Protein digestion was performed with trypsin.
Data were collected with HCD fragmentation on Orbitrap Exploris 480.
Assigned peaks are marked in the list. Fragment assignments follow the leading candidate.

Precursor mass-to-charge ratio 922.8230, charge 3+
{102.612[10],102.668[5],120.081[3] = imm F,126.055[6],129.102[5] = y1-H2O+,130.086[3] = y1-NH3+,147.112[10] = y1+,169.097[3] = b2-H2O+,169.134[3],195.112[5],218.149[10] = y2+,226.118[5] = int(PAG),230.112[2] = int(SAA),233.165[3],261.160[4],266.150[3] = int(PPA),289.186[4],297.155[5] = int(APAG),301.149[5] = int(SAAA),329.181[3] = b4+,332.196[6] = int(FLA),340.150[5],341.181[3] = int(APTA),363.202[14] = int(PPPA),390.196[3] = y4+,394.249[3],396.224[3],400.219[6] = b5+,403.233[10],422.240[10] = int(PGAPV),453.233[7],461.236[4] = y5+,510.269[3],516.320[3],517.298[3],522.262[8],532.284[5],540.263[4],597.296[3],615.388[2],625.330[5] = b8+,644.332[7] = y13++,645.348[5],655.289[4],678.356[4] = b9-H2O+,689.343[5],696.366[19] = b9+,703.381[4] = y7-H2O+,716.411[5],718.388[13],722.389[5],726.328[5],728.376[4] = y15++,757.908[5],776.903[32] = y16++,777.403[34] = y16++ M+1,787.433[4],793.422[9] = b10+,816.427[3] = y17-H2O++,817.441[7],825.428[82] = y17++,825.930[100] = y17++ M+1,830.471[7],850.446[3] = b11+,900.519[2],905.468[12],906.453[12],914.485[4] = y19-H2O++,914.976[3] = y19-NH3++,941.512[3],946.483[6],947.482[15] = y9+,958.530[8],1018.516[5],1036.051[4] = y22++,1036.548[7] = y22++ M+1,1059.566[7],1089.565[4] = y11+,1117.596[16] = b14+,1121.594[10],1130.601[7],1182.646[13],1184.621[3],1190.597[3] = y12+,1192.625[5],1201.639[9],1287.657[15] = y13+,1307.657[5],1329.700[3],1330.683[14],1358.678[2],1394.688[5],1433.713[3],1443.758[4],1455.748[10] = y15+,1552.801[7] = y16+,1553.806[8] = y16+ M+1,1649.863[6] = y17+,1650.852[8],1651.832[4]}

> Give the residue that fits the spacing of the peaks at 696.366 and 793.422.
A residue mass of 97.053, that of proline (P), matches the observed gap of 97.056.

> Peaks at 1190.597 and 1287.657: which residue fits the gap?
They sit 97.060 apart, and that matches proline (P) (residue mass 97.053).

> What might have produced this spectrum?
VSAAAPAGAPGAPVPPPAPTAAPEFLAGDAK (0.99)

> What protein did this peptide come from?
DUF3127 domain-containing protein (DWX27_07725, A0A3E4KNS5, Bacteroides intestinalis), residues 89 to 119.

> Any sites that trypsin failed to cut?
None.